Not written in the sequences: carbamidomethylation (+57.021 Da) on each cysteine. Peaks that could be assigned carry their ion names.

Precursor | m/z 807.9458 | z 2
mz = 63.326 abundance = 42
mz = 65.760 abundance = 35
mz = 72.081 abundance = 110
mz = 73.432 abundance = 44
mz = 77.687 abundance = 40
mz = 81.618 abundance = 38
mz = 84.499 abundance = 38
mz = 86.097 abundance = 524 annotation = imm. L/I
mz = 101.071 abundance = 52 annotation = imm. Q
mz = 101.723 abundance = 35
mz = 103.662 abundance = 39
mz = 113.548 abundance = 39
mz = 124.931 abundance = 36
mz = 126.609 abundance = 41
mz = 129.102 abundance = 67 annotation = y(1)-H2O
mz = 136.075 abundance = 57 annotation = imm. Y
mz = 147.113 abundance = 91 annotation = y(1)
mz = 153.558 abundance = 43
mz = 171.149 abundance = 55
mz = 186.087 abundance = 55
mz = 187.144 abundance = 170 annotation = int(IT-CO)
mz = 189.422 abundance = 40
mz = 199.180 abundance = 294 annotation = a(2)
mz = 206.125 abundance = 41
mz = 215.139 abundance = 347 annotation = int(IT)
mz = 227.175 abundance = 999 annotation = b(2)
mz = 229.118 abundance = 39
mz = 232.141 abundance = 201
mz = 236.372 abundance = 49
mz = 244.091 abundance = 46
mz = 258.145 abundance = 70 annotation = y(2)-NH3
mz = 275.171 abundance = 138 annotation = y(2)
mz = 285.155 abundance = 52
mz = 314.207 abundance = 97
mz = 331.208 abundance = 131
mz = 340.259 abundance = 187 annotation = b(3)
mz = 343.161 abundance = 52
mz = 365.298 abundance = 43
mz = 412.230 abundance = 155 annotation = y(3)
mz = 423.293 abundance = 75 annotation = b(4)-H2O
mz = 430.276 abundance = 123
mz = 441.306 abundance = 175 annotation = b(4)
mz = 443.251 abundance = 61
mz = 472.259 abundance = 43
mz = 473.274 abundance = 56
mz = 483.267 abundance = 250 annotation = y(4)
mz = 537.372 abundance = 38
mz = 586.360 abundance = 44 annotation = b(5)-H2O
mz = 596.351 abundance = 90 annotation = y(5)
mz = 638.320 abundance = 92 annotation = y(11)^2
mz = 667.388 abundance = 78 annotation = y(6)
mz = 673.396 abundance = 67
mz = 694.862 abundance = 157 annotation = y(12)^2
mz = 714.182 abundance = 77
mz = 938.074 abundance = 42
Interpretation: LLITYDTQAIAHQK
Reliability: 99%
PTMs: none
Chemical formula: C73H119N19O22
Calculated mass: 1613.8777 Da
Mass error: -0.4 ppm
Protein: chitinase (CNAG_03412, J9VT91)
Position in protein: 377-390
Organism: Cryptococcus neoformans
Observed mass: 1613.877 Da
Order taken from the database: Y5-Q8

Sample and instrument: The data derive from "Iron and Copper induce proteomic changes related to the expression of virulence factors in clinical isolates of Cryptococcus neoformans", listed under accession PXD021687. The sample originates from Cryptococcus neoformans VNI. Recorded for this sample: strain: clinical isolate 2807 (VNI); material: cytoplasmic protein extract of yeast cells; medium: minimal medium. The protein sample was treated with trypsin for digestion. These spectra were measured on Q Exactive HF.